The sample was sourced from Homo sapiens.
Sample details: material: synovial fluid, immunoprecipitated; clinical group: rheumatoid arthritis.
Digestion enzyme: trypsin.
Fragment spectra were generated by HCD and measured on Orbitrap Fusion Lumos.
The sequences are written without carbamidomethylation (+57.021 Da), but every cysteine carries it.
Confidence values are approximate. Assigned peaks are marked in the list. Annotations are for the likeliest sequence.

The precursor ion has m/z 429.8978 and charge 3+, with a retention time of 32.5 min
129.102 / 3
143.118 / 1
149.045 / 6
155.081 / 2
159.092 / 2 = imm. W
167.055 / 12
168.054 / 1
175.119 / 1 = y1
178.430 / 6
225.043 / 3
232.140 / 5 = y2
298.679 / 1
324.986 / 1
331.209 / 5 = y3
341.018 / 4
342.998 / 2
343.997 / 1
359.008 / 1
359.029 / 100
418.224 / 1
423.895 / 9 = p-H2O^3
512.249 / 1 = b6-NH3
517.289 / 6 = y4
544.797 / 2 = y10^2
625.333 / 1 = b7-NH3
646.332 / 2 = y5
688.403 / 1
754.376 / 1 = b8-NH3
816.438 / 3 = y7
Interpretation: QASGKGLEWVGR
Estimated probability: 0.99
PTMs: none
Chemical formula: C56H90N18O17
Precursor error: -1.2 ppm
Explained intensity: 21%
Backbone bonds with an ion: 7 of 11
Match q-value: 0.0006
Observed mass: 1286.672 Da
Order not shown by the fragments: Q1-A2, S3-K5, G6-L7